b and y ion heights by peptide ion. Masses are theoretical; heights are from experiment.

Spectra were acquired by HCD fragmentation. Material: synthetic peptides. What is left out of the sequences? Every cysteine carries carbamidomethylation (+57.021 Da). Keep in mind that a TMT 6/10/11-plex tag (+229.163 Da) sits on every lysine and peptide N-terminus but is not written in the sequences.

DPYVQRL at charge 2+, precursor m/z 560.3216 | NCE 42
132.102	2	y1
288.203	5	y2
345.197	89	b1
388.227	1	y6++
416.262	4	y3
442.250	17	b2
494.774	4	b6++
515.330	4	y4
605.313	56	b3
678.393	3	y5
704.382	24	b4
775.446	100	y6
832.440	6	b5

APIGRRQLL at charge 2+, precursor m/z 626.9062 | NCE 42
132.102	6	y1
245.186	3	y2
301.207	100	b1
362.737	5	b5++
371.738	2	y6++
398.260	8	b2
428.280	1	y7++
440.788	25	b6++
476.806	16	y8++
504.817	12	b7++
511.344	23	b3
529.346	25	y4
561.359	14	b8++
568.366	13	b4
685.447	5	y5
724.467	9	b5
742.468	5	y6
952.605	19	y8

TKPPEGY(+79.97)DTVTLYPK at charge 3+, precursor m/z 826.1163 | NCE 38
237.168	3	y2++
331.218	6	b1
344.742	11	b2++
376.276	19	y1
393.268	1	b3++
473.328	100	y2
506.316	15	b5++
534.826	4	b6++
636.392	26	y3
656.341	3	b7++
688.476	21	b2
704.852	3	y9++
713.855	27	b8++
749.476	10	y4
764.378	12	b9++
813.913	8	b10++
850.524	13	y5
864.437	5	b11++
894.937	3	y13++
920.979	2	b12++
949.592	3	y6
1011.624	1	b5
1050.640	2	y7
1426.702	1	b8

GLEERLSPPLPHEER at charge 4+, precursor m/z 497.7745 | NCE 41
175.119	16	y1
285.635	13	y4++
287.192	4	b1
304.162	13	y2
334.162	6	y5++
400.276	6	b2
407.735	19	b5++
433.204	12	y3
464.277	15	b6++
507.793	100	b7++
529.318	8	b3
556.319	5	b8++
570.263	18	y4
604.845	11	b9++
658.361	3	b4
661.388	5	b10++
667.316	32	y5
780.400	2	y6
877.453	2	y7

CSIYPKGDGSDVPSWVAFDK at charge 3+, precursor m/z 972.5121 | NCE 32
376.276	52	y1
390.201	10	b1
477.233	7	b2
491.303	10	y2
589.824	5	y8++
590.317	14	b3
604.349	5	b6++
632.860	2	b7++
638.371	17	y3
690.373	62	b8++
709.408	29	y4
753.380	19	b4
762.400	7	b10++
808.477	12	y5
819.914	100	b11++
869.448	45	b12++
917.974	2	b13++
961.490	7	b14++
994.556	5	y6
1054.530	5	b15++
1081.588	5	y7
1082.078	10	y16++
1104.064	7	b16++
1139.583	5	b17++
1163.610	5	y17++
1178.641	24	y8
1270.630	5	b19++
1277.709	12	y9
1379.739	12	b8
1536.790	2	y12

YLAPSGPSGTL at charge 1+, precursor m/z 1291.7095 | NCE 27
393.234	11	b1
474.256	4	y5
506.318	28	b2
531.277	6	y6
577.355	100	b3
618.309	2	y7
674.407	4	b4
715.362	85	y8
761.440	19	b5
786.399	24	y9
818.461	22	b6
899.483	6	y10
1002.546	8	b8
1059.567	7	b9
1160.615	16	b10